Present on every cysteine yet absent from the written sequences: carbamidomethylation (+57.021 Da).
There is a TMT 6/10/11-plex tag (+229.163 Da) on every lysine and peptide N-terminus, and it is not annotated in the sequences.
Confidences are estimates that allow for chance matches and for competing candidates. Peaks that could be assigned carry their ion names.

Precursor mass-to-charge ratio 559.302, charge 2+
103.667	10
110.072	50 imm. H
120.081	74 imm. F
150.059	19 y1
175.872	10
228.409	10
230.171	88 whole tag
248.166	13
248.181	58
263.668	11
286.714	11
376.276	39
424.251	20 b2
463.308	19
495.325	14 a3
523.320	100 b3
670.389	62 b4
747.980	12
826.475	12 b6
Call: HGVFVGAAM (almost certain)
Formula: C48[13C]4H81N12[15N]O12S
Monoisotopic mass: 1116.5953 Da
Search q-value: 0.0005
Protein match: phosphoenolpyruvate carboxykinase (GTP) (pck2, Q6P3H6)
Location: 461-469
Protein's organism: Danio rerio
Measured neutral mass: 1116.589 Da

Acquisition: Sampled organism(s): Danio rerio. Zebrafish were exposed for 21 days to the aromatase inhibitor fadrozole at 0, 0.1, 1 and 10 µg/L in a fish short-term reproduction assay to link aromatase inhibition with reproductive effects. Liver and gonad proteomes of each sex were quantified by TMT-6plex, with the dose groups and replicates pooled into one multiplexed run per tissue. Conditions of this sample: material: liver; time: 21 days exposure. For digestion, trypsin was used. Analysis was carried out on Q Exactive.